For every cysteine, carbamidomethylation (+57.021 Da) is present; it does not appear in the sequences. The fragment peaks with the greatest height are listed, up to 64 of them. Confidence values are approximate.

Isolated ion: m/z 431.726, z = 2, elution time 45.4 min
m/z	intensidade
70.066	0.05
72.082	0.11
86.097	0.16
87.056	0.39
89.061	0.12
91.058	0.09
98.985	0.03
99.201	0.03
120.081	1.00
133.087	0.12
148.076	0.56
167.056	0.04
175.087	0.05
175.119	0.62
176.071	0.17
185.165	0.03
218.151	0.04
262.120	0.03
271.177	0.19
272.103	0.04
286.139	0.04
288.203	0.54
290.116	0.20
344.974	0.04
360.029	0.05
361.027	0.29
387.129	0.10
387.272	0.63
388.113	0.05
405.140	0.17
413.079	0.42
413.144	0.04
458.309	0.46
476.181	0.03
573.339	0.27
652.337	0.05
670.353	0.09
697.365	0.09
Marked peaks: imm(V) 72.082, imm(L/I) 86.097, imm(N) 87.056, imm(F) 120.081, a1 148.076, y1 175.119, b1 176.071, a2 262.120, y2-NH3 271.177, b2-H2O 272.103, internal-DAV 286.139, y2 288.203, b2 290.116, b3-H2O 387.129, y3 387.272, b3-NH3 388.113, b3 405.140, y4 458.309, b4 476.181, y5 573.339, y6-NH3 670.353
Proposed peptide: [+27.9949]-FNDAVIR
Chance of being right: 0.90
Modifications: formylation on the N-terminus | Share of listed intensity explained: 79% | Bonds covered: 6 of 6 | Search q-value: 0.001

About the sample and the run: Enzyme: trypsin. Which fragmentation method? HCD.